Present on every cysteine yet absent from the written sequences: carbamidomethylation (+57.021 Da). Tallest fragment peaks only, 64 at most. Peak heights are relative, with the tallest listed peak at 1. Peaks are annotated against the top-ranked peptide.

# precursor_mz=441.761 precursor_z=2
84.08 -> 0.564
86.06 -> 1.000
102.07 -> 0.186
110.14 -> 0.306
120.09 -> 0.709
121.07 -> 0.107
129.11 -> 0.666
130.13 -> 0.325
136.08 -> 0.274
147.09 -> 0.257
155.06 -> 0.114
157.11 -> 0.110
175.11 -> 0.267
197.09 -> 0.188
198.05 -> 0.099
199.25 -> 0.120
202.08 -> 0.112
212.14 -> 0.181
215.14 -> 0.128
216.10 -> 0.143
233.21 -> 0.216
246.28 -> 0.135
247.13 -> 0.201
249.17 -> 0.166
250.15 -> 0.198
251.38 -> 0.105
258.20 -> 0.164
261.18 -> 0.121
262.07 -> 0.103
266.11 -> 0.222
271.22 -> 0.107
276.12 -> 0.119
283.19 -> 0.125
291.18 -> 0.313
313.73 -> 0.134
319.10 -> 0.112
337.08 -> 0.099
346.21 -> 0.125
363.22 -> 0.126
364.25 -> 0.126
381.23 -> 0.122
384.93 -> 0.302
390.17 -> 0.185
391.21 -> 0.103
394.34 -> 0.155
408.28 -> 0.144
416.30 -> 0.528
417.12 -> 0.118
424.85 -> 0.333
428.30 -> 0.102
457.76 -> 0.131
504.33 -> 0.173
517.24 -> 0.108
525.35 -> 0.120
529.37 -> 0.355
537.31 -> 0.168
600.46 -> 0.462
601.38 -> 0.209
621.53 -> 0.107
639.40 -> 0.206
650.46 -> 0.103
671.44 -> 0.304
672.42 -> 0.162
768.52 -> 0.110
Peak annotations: 86.06 (imm L/I); 157.11 (y1-H2O); 175.11 (y1); 212.14 (b2); 266.11 (b3-NH3); 283.19 (b3); 384.93 (y8 2+); 416.30 (y4); 417.12 (y4 iso1); 529.37 (y5); 600.46 (y6); 601.38 (y6 iso1); 671.44 (y7); 672.42 (y7 iso1); 768.52 (y8)
Candidate: NPAALAAVR
Probability: 99%
Mods: none | Elemental formula: C38H67N13O11 | Monoisotopic mass: 881.5083 Da | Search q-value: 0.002 | Organism: Toxoplasma gondii | Observed mass: 881.507 Da

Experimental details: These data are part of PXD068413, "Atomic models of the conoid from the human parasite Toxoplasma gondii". The material is from Toxoplasma gondii. Digestion enzyme: trypsin. Instrument = Orbitrap Eclipse. The fragment scans are low resolution (about ±0.5 m/z).